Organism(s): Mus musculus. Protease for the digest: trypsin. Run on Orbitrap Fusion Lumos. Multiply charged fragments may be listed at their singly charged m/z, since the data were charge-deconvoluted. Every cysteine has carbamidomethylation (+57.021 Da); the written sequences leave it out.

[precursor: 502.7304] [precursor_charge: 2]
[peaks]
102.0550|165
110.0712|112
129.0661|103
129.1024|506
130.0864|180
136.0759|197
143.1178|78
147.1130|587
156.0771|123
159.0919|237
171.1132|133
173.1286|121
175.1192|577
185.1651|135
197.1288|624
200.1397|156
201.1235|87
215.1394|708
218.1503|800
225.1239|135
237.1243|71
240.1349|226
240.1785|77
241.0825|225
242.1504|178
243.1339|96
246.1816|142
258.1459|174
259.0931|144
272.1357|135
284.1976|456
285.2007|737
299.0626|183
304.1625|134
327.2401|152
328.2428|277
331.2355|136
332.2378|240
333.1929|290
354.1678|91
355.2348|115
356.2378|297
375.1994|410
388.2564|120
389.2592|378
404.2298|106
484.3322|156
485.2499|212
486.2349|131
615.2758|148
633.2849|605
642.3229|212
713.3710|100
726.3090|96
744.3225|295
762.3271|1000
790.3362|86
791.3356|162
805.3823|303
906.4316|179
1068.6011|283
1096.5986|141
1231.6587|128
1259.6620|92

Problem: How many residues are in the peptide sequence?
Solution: 8 residues long.

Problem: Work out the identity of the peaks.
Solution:
102.06,a1
175.12,y1
215.14,a2
225.12,b2-18
243.13,b2
304.16,y2
354.17,b3-18
375.20,y3
486.23,y4-18
615.28,y5-18
633.28,y5
744.32,y6-18
762.33,y6

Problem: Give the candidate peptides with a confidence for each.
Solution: EIEEEAER
Chance of being right: 0.99

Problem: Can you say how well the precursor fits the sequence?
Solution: With a calculated m/z of 502.7302, the error comes to +0.4 ppm.

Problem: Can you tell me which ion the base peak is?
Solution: The peak at m/z 762.3271 is y6: the last 6 residues (EEEAER), charge 1+.

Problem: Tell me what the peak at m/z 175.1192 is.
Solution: Ion y1 is the peak at m/z 175.1192: the last residue (R), charge 1+.